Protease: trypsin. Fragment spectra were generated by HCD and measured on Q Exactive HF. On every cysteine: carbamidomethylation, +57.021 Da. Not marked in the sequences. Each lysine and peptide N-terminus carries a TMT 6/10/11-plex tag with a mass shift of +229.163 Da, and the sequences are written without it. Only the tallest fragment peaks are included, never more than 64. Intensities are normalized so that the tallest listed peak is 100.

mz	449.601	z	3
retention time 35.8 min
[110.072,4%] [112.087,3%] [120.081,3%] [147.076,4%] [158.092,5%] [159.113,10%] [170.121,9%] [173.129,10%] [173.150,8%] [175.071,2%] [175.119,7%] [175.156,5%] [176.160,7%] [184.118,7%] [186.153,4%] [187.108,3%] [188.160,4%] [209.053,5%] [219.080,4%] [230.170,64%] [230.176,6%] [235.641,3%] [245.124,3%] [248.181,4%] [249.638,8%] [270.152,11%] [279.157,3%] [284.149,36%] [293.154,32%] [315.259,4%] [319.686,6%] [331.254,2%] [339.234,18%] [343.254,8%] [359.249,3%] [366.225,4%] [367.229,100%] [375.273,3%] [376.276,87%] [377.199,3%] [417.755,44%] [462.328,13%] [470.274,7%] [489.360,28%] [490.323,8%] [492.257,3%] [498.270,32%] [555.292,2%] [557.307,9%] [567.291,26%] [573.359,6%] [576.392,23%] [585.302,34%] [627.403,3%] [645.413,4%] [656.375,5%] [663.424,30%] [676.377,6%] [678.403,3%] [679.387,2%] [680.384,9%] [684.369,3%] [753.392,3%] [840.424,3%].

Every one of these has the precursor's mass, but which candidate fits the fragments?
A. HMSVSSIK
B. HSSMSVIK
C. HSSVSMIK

Select A (HMSVSSIK). In terms of matched b and y ions, the counts are 11 for A, 4 for B and 4 for C.

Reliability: 99%
Ion assignments: Imm-H 110.072, internal SS-CO 147.076, internal SV-CO 159.113, internal SS 175.071, b1++ 184.118, internal SV 187.108, internal MS 219.080, whole tag 230.170, b2++ 249.638, b3-H2O++ 284.149, b3++ 293.154, a1 339.234, y1-NH3 359.249, b1 367.229, y1 376.276, b5-H2O++ 377.199, a2 470.274, y2 489.360, b2 498.270, a3 557.307, b3-H2O 567.291, y3 576.392, b3 585.302, y4-H2O 645.413, a4 656.375, y4 663.424, b4 684.369, b5-H2O 753.392, b6-H2O 840.424